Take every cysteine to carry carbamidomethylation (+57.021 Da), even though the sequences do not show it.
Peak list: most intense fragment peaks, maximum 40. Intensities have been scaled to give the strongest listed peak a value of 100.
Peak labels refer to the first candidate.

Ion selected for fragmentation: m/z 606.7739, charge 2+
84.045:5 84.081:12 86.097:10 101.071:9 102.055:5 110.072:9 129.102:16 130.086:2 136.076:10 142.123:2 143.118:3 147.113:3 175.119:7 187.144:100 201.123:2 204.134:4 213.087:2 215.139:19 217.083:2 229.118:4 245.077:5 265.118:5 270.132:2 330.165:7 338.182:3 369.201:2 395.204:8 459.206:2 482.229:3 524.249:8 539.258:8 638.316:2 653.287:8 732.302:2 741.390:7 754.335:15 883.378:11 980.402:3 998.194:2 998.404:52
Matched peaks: 187.144 = a2 | 998.404 = y8 | 215.139 = b2 | 754.335 = y6 | 883.378 = y7 | 86.097 = Imm-L/I | 136.076 = Imm-Y | 395.204 = y3 | 653.287 = y5 | 524.249 = y4 | 330.165 = b3 | 175.119 = y1 | 102.055 = Imm-E | 245.077 = int(DE) | 84.045 = Imm-E-H2O | 229.118 = int(LD) | 980.402 = y8-H2O | 338.182 = y2 | 459.206 = b4 | 217.083 = int(DE-CO) | 201.123 = int(LD-CO)
Best candidate: TLDETEEGYR
Confidence: very strong
Mods: none; Chemical formula: C50H77N13O22; Calculated mass: 1211.5306 Da; Mass error: +2.2 ppm; Explained intensity: 76%; Bond coverage: 8 of 9; Protein: Carnitine O-palmitoyltransferase 1, liver isoform (CPT1A, P50416); Residues: 419-428; Observed mass: 1211.533 Da

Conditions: The sample comes from Homo sapiens. Conditions of this sample: material: peripheral blood mononuclear cell nuclear extract; treatment: none (nuclear proteome); extract: nuclear extract, FASP digest; method: label-free, SAX fractionation; fraction: SAX pH 3. Which fragmentation method? HCD.